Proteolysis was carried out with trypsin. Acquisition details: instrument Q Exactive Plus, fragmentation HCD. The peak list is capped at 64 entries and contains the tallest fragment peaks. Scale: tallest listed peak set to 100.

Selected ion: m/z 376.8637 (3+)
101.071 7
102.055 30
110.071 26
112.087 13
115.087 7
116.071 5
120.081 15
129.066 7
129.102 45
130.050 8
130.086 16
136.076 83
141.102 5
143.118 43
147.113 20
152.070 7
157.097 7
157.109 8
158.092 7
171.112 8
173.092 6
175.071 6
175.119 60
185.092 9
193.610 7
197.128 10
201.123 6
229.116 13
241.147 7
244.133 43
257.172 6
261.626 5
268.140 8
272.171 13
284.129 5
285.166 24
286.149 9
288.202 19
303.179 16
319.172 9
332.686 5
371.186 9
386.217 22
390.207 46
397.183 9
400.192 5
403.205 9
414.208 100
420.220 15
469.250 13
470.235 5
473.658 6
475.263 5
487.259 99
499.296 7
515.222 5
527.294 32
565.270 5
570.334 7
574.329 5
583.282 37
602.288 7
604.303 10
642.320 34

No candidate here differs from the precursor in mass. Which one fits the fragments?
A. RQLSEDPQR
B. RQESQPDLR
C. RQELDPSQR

C: RQELDPSQR. The b and y ions that match come to 3 for A, 4 for B and 10 for C.

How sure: high, 99%
Matched peaks: Q immonium (101.07) | E immonium (102.06) | R-NH3 immonium (112.09) | int. PS-CO (157.10) | y1-H2O (157.11) | y1-NH3 (158.09) | y1 (175.12) | int. PS (185.09) | int. LD-CO (201.12) | int. LD (229.12) | y4^2 (244.13) | a2 (257.17) | b2-NH3 (268.14) | b2 (285.17) | y2-NH3 (286.15) | y2 (303.18) | parent-NH3^3 (371.19) | a3 (386.22) | y3 (390.21) | b3-NH3 (397.18) | b3 (414.21) | y4-H2O (469.25) | y4-NH3 (470.24) | y4 (487.26) | a4 (499.30) | b4 (527.29) | y5 (602.29) | b5 (642.32)